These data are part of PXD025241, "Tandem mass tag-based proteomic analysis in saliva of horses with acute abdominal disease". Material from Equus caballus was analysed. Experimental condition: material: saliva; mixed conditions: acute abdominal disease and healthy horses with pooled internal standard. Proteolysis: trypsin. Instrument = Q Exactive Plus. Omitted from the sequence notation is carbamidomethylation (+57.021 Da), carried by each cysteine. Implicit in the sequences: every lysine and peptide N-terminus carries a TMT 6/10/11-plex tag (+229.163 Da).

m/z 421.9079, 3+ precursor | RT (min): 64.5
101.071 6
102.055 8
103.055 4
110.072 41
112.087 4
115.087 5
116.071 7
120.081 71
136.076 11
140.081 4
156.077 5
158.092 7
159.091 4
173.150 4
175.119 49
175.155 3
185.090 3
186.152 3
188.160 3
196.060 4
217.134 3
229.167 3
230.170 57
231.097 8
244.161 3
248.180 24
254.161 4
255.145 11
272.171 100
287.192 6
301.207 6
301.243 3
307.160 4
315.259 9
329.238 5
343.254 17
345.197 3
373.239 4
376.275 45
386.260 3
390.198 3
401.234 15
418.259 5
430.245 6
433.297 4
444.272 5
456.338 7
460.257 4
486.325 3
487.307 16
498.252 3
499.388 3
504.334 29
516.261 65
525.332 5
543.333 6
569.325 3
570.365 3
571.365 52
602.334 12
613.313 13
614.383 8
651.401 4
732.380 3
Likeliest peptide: GNDPFQK (confidence 99%)
Modifications: only the fixed ones
Molecular formula: C51[13C]8H92N12[15N]2O16
Mass error: -0.5 ppm
Share of listed intensity explained: 40%
Bond coverage: 6 of 6
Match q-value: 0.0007
Observed mass: 1262.702 Da
Termini: one end was not made by the enzyme
Residues the ladder does not order: none
Identified fragments: imm Q at 101.07; imm F at 120.08; whole tag at 230.17; y2-17^2 at 244.16; b1 at 287.19; a2 at 373.24; y1 at 376.28; b2 at 401.23; y2-18 at 486.33; y2-17 at 487.31; b3-18 at 498.25; y2 at 504.33; b3 at 516.26; b4 at 613.31; y3 at 651.40